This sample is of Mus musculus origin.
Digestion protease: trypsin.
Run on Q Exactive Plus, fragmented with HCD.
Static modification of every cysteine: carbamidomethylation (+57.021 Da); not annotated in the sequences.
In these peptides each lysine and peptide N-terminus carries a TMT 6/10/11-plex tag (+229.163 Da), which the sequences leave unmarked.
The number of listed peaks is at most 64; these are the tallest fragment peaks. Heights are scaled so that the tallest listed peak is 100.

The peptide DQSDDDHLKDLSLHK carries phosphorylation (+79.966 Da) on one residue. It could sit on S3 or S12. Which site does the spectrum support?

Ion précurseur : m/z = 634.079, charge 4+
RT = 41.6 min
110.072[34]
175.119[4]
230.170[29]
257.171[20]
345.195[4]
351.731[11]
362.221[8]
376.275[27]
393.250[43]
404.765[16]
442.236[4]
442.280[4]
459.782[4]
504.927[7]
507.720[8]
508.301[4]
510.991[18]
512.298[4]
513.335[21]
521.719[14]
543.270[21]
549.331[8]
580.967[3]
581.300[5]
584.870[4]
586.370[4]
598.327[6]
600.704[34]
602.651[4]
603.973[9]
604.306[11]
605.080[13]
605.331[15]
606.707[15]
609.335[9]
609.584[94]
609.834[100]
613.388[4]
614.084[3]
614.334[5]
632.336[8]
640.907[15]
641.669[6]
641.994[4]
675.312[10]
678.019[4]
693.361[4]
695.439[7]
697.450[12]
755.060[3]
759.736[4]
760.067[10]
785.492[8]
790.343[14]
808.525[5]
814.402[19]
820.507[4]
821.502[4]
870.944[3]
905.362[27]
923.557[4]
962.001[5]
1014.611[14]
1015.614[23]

The site of modification is S12; the peptide is DQSDDDHLKDLS(+79.97)LHK. The evidence from b10+++ at 543.270, b10++ at 814.402 and b6 at 905.362 fits S12 and not S3.

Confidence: almost certain
Peak annotations: 376.275 [y1 +K]; 513.335 [y2 +H]; 257.171 [y2++]; 345.195 [b1 +D]; 675.312 [b4 +QSD]; 790.343 [b5 +D]; 905.362 [b6 +D]; 521.719 [b7++ +H]; 504.927 [b9+++ +LK]; 814.402 [b10++ +D]; 543.270 [b10+++]; 870.944 [b11++ +L]; 580.967 [b11+++]; 695.439 [y4-H3PO4]; 808.525 [y5-H3PO4]; 404.765 [y5-H3PO4++]; 923.557 [y6-H3PO4]; 640.907 [y7-H3PO4++]; 697.450 [y8-H3PO4++]; 962.001 [b13-H3PO4++]; 609.584 [p-H3PO4++++]; 110.072 [imm H]; 230.170 [intact tag]; 581.300 [b11+++ isotope]; 609.834 [p-H3PO4++++ isotope]